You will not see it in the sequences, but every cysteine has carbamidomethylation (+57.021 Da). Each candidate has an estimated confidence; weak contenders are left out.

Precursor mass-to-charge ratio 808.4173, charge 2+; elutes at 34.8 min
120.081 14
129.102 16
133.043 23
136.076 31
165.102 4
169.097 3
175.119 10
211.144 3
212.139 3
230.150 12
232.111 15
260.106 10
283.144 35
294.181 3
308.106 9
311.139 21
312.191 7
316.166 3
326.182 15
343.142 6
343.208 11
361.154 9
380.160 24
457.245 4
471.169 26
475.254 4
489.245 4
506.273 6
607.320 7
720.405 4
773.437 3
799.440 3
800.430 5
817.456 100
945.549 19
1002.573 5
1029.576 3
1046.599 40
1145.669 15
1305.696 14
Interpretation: YFCVTKPLTYPAR
Confidence: 99%
Close rivals: none found
PTMs: only the fixed ones
Molecular formula: C76H114N18O19S
Calculated mass: 1614.8228 Da
Explained intensity: 89%
Cleavages seen: 10 of 12
What each peak is:
120.081,immonium F
133.043,immonium C(cam)
136.076,immonium Y
169.097,PA internal
175.119,y1
211.144,PL internal
212.139,TK-H2O internal
230.150,TK internal
232.111,CV-CO internal
260.106,CV internal
283.144,a2
294.181,PLT-H2O internal
308.106,FC internal
311.139,b2
312.191,PLT internal
326.182,y3-NH3
343.142,CVT-H2O internal
343.208,y3
361.154,CVT internal
471.169,b3
475.254,PLTY internal
489.245,y4-NH3
506.273,y4
607.320,y5
720.405,y6
799.440,y7-H2O
800.430,y7-NH3
817.456,y7
945.549,y8
1029.576,y9-NH3
1046.599,y9
1145.669,y10
1305.696,y11

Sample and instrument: Fragmentation type: HCD. The peptides are synthetic standards.